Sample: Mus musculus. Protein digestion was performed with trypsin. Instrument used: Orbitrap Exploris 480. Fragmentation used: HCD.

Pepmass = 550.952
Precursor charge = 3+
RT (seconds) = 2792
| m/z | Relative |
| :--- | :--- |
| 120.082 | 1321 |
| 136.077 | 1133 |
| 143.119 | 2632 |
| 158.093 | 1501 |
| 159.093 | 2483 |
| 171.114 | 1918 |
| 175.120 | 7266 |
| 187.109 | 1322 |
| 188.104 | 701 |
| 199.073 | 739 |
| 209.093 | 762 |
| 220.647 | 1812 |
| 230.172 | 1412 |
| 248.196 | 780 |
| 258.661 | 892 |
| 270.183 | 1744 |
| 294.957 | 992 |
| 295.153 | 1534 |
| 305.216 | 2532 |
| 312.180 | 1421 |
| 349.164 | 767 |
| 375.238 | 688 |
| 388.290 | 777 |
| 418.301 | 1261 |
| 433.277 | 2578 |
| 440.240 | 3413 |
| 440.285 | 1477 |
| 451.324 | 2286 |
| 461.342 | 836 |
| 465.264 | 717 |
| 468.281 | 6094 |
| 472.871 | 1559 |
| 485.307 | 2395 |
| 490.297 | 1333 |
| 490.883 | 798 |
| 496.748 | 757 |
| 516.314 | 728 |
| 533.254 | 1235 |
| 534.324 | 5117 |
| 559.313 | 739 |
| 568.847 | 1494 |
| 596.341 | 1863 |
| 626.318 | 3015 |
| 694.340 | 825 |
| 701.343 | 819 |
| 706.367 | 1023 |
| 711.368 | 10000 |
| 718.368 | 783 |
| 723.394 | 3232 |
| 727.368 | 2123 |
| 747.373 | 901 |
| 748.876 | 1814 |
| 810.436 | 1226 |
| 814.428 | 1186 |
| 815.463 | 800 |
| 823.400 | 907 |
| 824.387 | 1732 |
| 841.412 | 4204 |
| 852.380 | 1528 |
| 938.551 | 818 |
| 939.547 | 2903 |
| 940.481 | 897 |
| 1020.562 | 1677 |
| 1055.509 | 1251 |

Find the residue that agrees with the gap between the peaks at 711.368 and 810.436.
That is a gap of 99.068, so it matches valine (V) (residue mass 99.068).

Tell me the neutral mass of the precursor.
In daltons, 1649.834, from (m/z − 1.00728) × 3.

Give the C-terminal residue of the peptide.
R, that is, arginine.

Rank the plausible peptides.
[TMTpro]-YQDVNTWQHR
Probability correct: 0.99

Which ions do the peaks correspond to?
136.077: immonium Y | 158.093: y1-NH3 | 159.093: immonium W | 175.120: y1 | 295.153: y2-NH3 | 305.216: tag ion | 312.180: y2 | 440.240: y3 | 440.285: a1 | 468.281: b1 | 596.341: b2 | 626.318: y4 | 694.340: b3-NH3 | 711.368: b3 | 727.368: y5 | 810.436: b4 | 823.400: y6-H2O | 824.387: y6-NH3 | 841.412: y6 | 940.481: y7 | 1055.509: y8

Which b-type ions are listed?
b1, b2, b3 and b4.